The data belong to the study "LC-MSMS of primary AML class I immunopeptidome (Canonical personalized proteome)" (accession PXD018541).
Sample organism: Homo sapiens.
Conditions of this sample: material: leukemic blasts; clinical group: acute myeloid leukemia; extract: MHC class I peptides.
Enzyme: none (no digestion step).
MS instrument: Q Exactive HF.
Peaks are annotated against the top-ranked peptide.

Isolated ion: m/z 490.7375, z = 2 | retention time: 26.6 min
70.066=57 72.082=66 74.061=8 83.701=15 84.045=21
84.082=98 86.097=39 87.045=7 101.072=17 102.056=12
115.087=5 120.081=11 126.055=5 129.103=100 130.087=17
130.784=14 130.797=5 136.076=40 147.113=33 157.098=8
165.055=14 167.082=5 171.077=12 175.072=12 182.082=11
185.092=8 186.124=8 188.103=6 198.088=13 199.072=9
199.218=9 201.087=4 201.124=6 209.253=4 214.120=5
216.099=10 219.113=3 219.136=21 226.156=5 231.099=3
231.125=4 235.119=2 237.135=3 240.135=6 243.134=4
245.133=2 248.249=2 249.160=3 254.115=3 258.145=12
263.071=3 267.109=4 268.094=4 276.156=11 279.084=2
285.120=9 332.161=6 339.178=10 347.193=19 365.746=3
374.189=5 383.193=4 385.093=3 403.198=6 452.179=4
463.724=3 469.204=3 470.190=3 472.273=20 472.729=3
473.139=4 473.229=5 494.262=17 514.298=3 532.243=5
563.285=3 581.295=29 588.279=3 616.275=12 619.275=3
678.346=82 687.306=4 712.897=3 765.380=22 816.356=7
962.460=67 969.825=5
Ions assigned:
y1-H2O	129.103
imm(K-NH3)	84.082
y6	678.346
imm(P)	70.066
y1	147.113
y5	581.295
y7	765.380
imm(E-H2O)	84.045
y3	347.193
a1	101.072
y1-NH3	130.087
y4	494.262
b2-H2O	198.088
imm(E)	102.056
y2-H2O	258.145
b6-H2O	616.275
y2	276.156
imm(F)	120.081
b2	216.099
b3-H2O	285.120
b2-NH3	199.072
b8-H2O	816.356
int(PSF)	332.161
a2	188.103
int(PSFA)	403.198
int(PSFAE)	532.243
y7-H2O²⁺	374.189
b7-H2O	687.306
y7²⁺	383.193
y5-H2O	563.285
b5-H2O	469.204
b5-NH3	470.190
Rank 1: QSSPSFAEK
Estimated probability: 99%
Runners-up: nothing close
Mods: none
Elemental formula: C42H65N11O16
Error: -0.6 ppm
Explained intensity: 56%
Cleavages seen: 7 of 8
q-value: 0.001
Protein: Integrator complex subunit 4 (INTS4, Q96HW7)
Position in protein: 403-411
Taxon: Homo sapiens
Order taken from the database: Q1-S2